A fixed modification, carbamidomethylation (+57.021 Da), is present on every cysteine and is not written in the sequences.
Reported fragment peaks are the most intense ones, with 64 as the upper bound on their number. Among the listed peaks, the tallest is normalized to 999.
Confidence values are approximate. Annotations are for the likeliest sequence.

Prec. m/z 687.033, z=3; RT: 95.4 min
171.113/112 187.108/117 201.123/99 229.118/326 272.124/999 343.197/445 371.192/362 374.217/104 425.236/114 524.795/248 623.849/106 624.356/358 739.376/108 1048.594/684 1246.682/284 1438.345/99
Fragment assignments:
374.22: y4
624.36: y6 +HL
739.38: y7 +D
1048.59: y10 +PVL
524.80: y10 2+
1246.68: y12 +PT
623.85: y12 2+
272.12: b3 +VGD
371.19: b4 +V
343.20: a4
201.12: internal-VE-CO
229.12: internal-VE
425.24: internal-PVLD
Candidates, best first:
#1 VGDVVEVDPTPVLDHLAAGR (fairly confident, 90%)
Mods: none
Elemental formula: C90H147N25O30
Matched intensity: 93%
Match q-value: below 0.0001
Neutral mass: 2058.077 Da
Residues the ladder does not order: V1-D3, V5-D8, P9-T10, P11-L13, H15-L16, A17-R20

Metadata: Species sampled: Microbacterium sp. Conditions of this sample: strain: Viu2A. Enzyme used for proteolysis: trypsin. Which instrument? Q Exactive HF.